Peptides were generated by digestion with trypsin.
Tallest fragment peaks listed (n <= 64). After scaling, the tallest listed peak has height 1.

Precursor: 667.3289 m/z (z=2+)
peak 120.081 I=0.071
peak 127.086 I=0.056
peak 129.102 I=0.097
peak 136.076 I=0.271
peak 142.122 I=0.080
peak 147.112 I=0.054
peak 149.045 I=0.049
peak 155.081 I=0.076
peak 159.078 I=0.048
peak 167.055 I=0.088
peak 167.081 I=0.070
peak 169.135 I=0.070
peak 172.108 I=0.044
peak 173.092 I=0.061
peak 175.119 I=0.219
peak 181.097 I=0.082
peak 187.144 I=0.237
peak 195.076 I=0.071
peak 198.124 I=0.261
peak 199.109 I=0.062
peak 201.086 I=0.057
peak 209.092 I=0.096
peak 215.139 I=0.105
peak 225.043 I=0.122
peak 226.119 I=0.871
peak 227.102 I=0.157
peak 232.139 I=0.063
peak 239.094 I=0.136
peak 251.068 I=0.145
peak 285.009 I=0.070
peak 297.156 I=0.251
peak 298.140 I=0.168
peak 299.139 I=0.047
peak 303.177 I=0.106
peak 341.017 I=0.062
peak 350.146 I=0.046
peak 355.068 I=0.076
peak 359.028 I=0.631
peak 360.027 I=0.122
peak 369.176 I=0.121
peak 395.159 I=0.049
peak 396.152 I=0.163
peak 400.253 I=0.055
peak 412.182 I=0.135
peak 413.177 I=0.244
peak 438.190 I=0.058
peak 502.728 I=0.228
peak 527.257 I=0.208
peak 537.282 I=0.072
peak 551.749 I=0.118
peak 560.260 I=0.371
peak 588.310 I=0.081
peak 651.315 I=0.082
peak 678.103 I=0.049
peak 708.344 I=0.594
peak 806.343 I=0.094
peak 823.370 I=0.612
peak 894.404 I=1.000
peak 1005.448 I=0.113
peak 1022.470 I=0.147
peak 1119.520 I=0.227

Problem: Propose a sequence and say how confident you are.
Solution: LTPQADGNSFAGR
Confidence: high, 99%
Alternative assignments: none in contention

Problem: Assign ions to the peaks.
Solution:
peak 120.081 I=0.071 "Imm-F"
peak 127.086 I=0.056 "n/a"
peak 129.102 I=0.097 "n/a"
peak 136.076 I=0.271 "n/a"
peak 142.122 I=0.080 "n/a"
peak 147.112 I=0.054 "n/a"
peak 149.045 I=0.049 "n/a"
peak 155.081 I=0.076 "n/a"
peak 159.078 I=0.048 "n/a"
peak 167.055 I=0.088 "n/a"
peak 167.081 I=0.070 "n/a"
peak 169.135 I=0.070 "n/a"
peak 172.108 I=0.044 "n/a"
peak 173.092 I=0.061 "n/a"
peak 175.119 I=0.219 "y1"
peak 181.097 I=0.082 "internal TP-H2O"
peak 187.144 I=0.237 "a2"
peak 195.076 I=0.071 "n/a"
peak 198.124 I=0.261 "internal PQ-CO"
peak 199.109 I=0.062 "internal TP"
peak 201.086 I=0.057 "n/a"
peak 209.092 I=0.096 "n/a"
peak 215.139 I=0.105 "b2"
peak 225.043 I=0.122 "n/a"
peak 226.119 I=0.871 "internal PQ"
peak 227.102 I=0.157 "n/a"
peak 232.139 I=0.063 "y2"
peak 239.094 I=0.136 "n/a"
peak 251.068 I=0.145 "n/a"
peak 285.009 I=0.070 "n/a"
peak 297.156 I=0.251 "internal PQA"
peak 298.140 I=0.168 "n/a"
peak 299.139 I=0.047 "n/a"
peak 303.177 I=0.106 "y3"
peak 341.017 I=0.062 "n/a"
peak 350.146 I=0.046 "n/a"
peak 355.068 I=0.076 "n/a"
peak 359.028 I=0.631 "n/a"
peak 360.027 I=0.122 "n/a"
peak 369.176 I=0.121 "n/a"
peak 395.159 I=0.049 "n/a"
peak 396.152 I=0.163 "n/a"
peak 400.253 I=0.055 "n/a"
peak 412.182 I=0.135 "y8^2+"
peak 413.177 I=0.244 "n/a"
peak 438.190 I=0.058 "n/a"
peak 502.728 I=0.228 "y10-H2O^2+"
peak 527.257 I=0.208 "n/a"
peak 537.282 I=0.072 "y5"
peak 551.749 I=0.118 "y11-NH3^2+"
peak 560.260 I=0.371 "y11^2+"
peak 588.310 I=0.081 "n/a"
peak 651.315 I=0.082 "y6"
peak 678.103 I=0.049 "n/a"
peak 708.344 I=0.594 "y7"
peak 806.343 I=0.094 "y8-NH3"
peak 823.370 I=0.612 "y8"
peak 894.404 I=1.000 "y9"
peak 1005.448 I=0.113 "y10-NH3"
peak 1022.470 I=0.147 "y10"
peak 1119.520 I=0.227 "y11"